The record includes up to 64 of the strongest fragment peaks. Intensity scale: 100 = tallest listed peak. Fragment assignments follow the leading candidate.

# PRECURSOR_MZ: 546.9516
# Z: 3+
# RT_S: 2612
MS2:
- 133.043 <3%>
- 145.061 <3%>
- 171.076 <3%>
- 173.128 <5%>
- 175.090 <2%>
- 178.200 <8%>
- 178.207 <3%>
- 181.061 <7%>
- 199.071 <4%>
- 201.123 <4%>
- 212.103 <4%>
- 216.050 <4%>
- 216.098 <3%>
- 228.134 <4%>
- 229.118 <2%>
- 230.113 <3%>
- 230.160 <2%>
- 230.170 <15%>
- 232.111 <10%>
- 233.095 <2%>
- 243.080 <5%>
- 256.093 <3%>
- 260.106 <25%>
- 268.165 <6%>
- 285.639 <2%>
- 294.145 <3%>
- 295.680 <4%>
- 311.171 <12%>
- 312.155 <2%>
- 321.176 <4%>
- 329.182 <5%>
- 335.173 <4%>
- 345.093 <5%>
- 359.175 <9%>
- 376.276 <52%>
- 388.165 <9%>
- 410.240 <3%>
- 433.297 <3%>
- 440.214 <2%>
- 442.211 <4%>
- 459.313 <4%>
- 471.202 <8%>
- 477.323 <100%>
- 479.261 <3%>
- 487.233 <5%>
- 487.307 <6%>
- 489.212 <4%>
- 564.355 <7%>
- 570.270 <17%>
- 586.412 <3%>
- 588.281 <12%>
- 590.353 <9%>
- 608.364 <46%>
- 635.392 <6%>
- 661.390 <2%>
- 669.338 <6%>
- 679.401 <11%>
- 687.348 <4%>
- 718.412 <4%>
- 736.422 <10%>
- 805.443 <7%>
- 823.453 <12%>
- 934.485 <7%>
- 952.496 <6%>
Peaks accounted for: 376.28 is y1 +K(+229.16); 477.32 is y2 +T; 608.36 is y3 +M; 679.40 is y4 +A; 736.42 is y5 +G; 823.45 is y6 +S; 952.50 is y7 +E; 260.11 is b2 +VC(+57.02); 359.18 is b3 +V; 487.23 is b4 +Q; 588.28 is b5 +T; 687.35 is b6 +V; 459.31 is y2-H2O; 230.16 is y2-H2O++; 590.35 is y3-H2O; 295.68 is y3-H2O++; 661.39 is y4-H2O; 718.41 is y5-H2O; 805.44 is y6-H2O; 934.49 is y7-H2O; 570.27 is b5-H2O; 669.34 is b6-H2O; 232.11 is a2; 145.06 is internal SG; 173.13 is internal TV-CO; 201.12 is internal TV; 212.10 is internal QT-H2O; 216.10 is internal SGA; 228.13 is internal VQ; 229.12 is internal VE; 230.11 is internal QT; 233.10 is internal MT; 311.17 is internal VQT-H2O; 329.18 is internal VQT; 388.17 is internal C(+57.02)VQ; 489.21 is internal C(+57.02)VQT; 133.04 is immonium C(cam); 230.17 is tag ion
Best match: VC(+57.02)VQTVESGAMTK(+229.16)
Assignment confidence: secure, 99%
Alternative assignments: -
PTMs: carbamidomethylation on C2 and a TMT 6/10/11-plex tag on K13 | Elemental formula: C65[13C]4H120N17[15N]O23S2 | Calculated mass: 1637.8320 Da | Mass error: +0.6 ppm | Matched intensity: 80% | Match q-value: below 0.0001 | From protein: Isocitrate dehydrogenase [NADP], mitochondrial (Idh2, P54071) | Residues whose order the peaks leave open: V1-C2

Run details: The sample was prepared from Mus musculus. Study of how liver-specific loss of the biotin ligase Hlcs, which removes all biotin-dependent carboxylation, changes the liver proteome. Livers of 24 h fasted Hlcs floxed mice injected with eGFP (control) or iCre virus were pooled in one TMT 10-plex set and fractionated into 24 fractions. The sample: run type: fraction series; material: liver; genotype: Hlcs floxed; time: 24 h fasted; tmt mix: eGFP-injected control and iCre-injected Hlcs liver knockout; fraction: 21. Digestion of the proteins employed trypsin. The instrument was Orbitrap Fusion Lumos, and the fragmentation method was HCD.